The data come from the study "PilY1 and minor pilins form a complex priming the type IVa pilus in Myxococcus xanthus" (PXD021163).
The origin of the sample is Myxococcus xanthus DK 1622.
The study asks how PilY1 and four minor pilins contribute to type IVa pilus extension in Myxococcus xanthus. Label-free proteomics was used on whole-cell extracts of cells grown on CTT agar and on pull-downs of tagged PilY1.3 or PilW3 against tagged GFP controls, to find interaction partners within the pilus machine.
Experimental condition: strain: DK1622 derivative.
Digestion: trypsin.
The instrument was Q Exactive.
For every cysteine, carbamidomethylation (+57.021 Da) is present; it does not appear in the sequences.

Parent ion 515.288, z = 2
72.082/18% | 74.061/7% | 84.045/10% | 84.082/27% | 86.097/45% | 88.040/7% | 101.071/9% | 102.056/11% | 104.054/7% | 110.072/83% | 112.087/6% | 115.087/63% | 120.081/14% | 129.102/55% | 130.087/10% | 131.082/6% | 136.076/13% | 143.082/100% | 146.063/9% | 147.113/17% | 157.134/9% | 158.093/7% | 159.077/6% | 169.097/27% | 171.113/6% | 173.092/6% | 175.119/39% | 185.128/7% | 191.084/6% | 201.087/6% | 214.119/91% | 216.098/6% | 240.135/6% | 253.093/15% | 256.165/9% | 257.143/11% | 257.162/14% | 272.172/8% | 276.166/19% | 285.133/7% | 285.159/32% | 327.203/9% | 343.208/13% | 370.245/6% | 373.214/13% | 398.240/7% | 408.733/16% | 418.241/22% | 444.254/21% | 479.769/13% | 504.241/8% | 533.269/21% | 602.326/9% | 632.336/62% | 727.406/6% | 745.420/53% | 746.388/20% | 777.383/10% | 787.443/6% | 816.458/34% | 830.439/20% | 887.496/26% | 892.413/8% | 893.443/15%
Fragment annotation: 147.113: y1+, 418.241: y3+, 533.269: y4+, 632.336: y5+, 745.420: y6+, 373.214: y6++, 816.458: y7+, 408.733: y7++, 887.496: y8+, 444.254: y8++, 479.769: y9++, 143.082: b2+, 214.119: b3+, 285.159: b4+, 398.240: b5+, 129.102: y1-H2O+, 130.087: y1-NH3+, 727.406: y6-H2O+, 115.087: a2+, 257.162: a4+, 370.245: a5+, 157.134: int AL-CO, 185.128: int AL, 256.165: int AAL, 327.203: int AAAL, 72.082: imm(V), 84.082: imm(K-NH3), 86.097: imm(L/I), 88.040: imm(D), 112.087: imm(R-NH3)
Likeliest peptide: AAAALVDRDK, 99%
PTMs: none; Chemical formula: C43H76N14O15; Monoisotopic mass: 1028.5615 Da; Matched intensity: 65%; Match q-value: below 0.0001; Source protein: Large ribosomal subunit protein uL1 (rplA, Q1D7U6); Organism: Myxococcus xanthus